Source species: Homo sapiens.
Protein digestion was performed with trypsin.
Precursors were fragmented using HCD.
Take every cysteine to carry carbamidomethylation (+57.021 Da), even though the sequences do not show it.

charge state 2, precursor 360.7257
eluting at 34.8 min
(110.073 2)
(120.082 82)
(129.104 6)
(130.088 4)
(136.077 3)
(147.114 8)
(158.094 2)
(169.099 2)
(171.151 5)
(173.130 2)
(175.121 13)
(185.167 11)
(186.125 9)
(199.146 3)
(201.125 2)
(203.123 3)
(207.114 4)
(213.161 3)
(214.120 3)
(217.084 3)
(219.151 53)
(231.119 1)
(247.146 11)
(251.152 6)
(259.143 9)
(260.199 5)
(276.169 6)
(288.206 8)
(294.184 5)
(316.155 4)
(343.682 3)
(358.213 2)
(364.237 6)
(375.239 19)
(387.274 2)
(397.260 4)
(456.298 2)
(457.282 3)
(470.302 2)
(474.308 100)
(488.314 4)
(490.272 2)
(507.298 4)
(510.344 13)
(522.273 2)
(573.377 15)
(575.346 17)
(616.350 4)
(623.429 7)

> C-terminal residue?
R, arginine.

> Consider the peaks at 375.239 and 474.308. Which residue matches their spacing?
The two peaks differ by 99.069; this matches valine (V), residue mass 99.068.

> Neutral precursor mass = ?
719.437 Da = 2 × (m/z − 1.00728).

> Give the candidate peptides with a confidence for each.
FVVVTR
Posterior probability: 99%

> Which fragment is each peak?
175.121 = y1, 276.169 = y2, 375.239 = y3, 474.308 = y4, 573.377 = y5, 247.146 = b2, 158.094 = y1-NH3, 259.143 = y2-NH3, 358.213 = y3-NH3, 456.298 = y4-H2O, 457.282 = y4-NH3, 219.151 = a2, 171.151 = internal-VV-CO, 173.130 = internal-VT-CO, 199.146 = internal-VV, 201.125 = internal-VT, 120.082 = immonium F

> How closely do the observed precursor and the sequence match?
Against the calculated m/z of 360.7238, the error is +5.3 ppm.

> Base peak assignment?
The ion y4 accounts for m/z 474.308: the last 4 residues (VVTR), charge 1+.

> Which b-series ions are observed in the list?
b2.

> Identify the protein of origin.
Polycomb group RING finger protein 3 (PCGF3, Q3KNV8), residues 218 to 223.